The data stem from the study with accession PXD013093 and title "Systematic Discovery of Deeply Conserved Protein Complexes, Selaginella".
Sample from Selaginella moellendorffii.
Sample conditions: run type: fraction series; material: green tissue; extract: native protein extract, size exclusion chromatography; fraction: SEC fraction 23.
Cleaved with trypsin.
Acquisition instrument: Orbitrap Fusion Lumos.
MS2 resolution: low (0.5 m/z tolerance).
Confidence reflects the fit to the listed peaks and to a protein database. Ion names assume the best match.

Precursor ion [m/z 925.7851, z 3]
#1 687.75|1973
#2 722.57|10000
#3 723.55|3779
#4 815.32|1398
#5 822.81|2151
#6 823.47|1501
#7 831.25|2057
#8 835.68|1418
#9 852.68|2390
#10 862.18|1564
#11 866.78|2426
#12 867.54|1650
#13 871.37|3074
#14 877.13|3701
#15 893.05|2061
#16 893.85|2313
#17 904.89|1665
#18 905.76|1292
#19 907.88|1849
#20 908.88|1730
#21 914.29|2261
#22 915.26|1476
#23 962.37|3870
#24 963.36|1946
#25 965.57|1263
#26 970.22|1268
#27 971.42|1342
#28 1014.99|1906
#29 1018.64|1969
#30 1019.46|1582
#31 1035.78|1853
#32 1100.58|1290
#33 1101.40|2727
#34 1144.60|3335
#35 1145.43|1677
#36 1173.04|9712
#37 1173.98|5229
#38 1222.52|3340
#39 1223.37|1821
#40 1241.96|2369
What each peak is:
722.57 y6
835.68 y7 +I
1035.78 y9 +IS
687.75 y12++ +PQL
907.88 y16++
1014.99 y18++ +VD
1100.58 y20++ +GD
1173.04 y22++ +GS
1222.52 y23++ +V
877.13 y25+++ +GQ
871.37 b17++
971.42 b19++ +IS
962.37 b10 or b19-H2O++
1018.64 y9-NH3 or b20-H2O++
723.55 y6 13C
Assignment: FGQVGSGDVDDHTSPQLISIPGQHQR
Estimated confidence: 90%
Formula: C118H183N37O41 | Precursor error: -1.3 ppm | Intensity explained: 50% | Bonds covered: 10 of 25 | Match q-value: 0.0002 | Measured neutral mass: 2774.333 Da | Order not fixed by the main ion series: G2-Q3, G5-S6, G7-D8, V9-D10, D11-S14, P15-L17, I18-S19, P21-R26